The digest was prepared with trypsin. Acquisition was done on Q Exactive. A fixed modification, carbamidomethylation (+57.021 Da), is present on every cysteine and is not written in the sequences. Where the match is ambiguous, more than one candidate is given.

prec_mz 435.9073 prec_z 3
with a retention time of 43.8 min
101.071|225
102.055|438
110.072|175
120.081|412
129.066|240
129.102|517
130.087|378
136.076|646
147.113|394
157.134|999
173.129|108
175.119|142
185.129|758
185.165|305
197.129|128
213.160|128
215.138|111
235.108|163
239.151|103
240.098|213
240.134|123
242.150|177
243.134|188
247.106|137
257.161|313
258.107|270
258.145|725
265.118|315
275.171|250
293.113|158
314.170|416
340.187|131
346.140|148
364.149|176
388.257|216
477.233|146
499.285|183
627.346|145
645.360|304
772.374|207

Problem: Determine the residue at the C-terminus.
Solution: Lysine, symbol K.

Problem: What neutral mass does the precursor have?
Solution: 1304.700 Da, where the mass equals 3 times (m/z − 1.00728).

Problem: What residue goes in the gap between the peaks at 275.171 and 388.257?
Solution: Here the gap is 113.086, a match for leucine or isoleucine (L/I) with its residue mass of 113.084.

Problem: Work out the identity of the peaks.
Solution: y1 +K = 147.113, y2 +Q = 275.171, y3 +I = 388.257, y5 +EQ = 645.360, b2 +AL = 185.129, b3 +E = 314.170, b4 +Y = 477.233, y1-H2O = 129.102, y1-NH3 = 130.087, y2-H2O = 257.161, y2-NH3 = 258.145, y4-NH3 = 499.285, y5-H2O = 627.346, a2 = 157.134, int(LE-CO) = 215.138, int(YA) = 235.108, int(EQ-H2O) = 240.098, int(QI) = 242.150, int(LE) = 243.134, int(EQ) = 258.107, int(EY-CO) = 265.118, int(EY) = 293.113, int(EYA-H2O) = 346.140, int(EYA) = 364.149, imm(Q) = 101.071, imm(E) = 102.055, imm(Y) = 136.076

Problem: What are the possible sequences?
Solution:
1. ALEYAIEQIQK - near certain, 99%

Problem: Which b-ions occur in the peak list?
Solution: b2, b3 and b4.

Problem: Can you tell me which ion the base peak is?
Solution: The signal at m/z 157.134 corresponds to a2, namely the first 2 residues (AL), charge 1+, minus CO.

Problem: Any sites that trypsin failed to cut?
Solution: The peptide contains none.